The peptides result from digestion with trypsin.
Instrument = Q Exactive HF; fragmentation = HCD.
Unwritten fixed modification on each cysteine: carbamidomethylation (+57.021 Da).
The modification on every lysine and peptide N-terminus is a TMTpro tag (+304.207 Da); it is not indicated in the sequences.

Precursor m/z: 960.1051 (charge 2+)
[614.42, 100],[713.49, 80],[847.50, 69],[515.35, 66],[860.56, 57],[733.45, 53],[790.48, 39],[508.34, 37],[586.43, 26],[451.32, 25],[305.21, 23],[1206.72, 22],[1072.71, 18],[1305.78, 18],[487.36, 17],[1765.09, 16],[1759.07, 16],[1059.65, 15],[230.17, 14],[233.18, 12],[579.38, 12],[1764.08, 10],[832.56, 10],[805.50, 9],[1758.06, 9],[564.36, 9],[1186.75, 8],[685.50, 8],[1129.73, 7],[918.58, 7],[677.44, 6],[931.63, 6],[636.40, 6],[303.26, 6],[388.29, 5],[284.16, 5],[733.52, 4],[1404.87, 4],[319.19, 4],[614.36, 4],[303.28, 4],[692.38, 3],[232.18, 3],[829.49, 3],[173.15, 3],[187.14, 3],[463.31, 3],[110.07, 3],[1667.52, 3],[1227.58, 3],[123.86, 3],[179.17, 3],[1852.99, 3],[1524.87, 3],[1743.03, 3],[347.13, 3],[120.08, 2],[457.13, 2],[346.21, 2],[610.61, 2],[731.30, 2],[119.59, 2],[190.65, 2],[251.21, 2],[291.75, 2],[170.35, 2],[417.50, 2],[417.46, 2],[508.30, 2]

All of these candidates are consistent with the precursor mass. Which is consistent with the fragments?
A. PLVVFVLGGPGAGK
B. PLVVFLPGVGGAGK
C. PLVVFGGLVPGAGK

A fits best.

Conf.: 99%
Identified fragments:
y1 451.32
y2 508.34
y3 579.38
y4 636.40
y5 733.45
y6 790.48
y7 847.50
y9 1059.65
y10 1206.72
y11 1305.78
y12 1404.87
b2 515.35
b3 614.42
b4 713.49
b5 860.56
b7 1072.71
b8 1129.73
b9 1186.75
a2 487.36
a3 586.43
a4 685.50
a5 832.56
internal VVF 346.21
immonium F 120.08
intact tag 305.21